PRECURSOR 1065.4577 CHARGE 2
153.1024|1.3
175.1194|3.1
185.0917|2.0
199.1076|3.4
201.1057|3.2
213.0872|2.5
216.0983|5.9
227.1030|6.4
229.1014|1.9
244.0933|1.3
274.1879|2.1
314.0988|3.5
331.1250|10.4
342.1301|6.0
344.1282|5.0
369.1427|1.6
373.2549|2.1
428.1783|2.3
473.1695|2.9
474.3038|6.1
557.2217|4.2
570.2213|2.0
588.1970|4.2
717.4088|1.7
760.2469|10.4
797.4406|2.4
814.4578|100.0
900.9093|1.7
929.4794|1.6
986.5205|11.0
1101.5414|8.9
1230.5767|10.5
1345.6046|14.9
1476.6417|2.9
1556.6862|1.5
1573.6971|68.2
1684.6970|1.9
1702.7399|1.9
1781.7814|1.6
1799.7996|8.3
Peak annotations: {"y(7)": 814.4578, "y(14)": 1573.6971, "y(12)": 1345.6046, "y(11)": 1230.5767, "b(3)": 331.1250, "y(10)": 1101.5414, "y(16)": 1799.7996, "internal PE": 227.1030, "y(4)": 474.3038, "internal DPE": 342.1301, "b(2)": 216.0983, "internal PMD": 344.1282, "b(5)": 557.2217, "internal PMDED": 588.1970, "b(3)-NH3": 314.0988, "internal PE-CO": 199.1076, "internal PM-CO": 201.1057, "y(1)": 175.1194, "internal EPMD": 473.1695, "y(13)": 1476.6417, "internal DP": 213.0872, "b(4)": 428.1783, "y(3)": 373.2549, "y(2)": 274.1879, "internal PEPMD": 570.2213, "internal DP-CO": 185.0917, "y(15)": 1702.7399, "internal PM": 229.1014, "y(6)": 717.4088, "y(16)-H2O": 1781.7814, "y(8)": 929.4794, "internal QD": 244.0933}
Leading candidate: SQDPEPMDEDGDPGWTVVR
P(correct): 0.99
Theoretical neutral mass: 2128.9008 Da | Intensity explained: 90% | Cleavages seen: 15 of 18 | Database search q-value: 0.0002 | Protein: Pre-rRNA-processing protein TSR2 homolog (LOC113492973, A0A7E5VE19) | Species: Trichoplusia ni | Measured neutral mass: 2128.901 Da

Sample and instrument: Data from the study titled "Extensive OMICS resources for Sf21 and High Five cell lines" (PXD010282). The study covers Spodoptera frugiperda and Trichoplusia ni. Conditions of this sample: strain: High Five; material: cells; extract: tryptic peptides, high pH reversed-phase prefractionated; method: MaxQuant Andromeda peak list, HCD FTMS. The peptides come from proteins digested with trypsin. Multiply charged fragments may be listed at their singly charged m/z, since the data were charge-deconvoluted.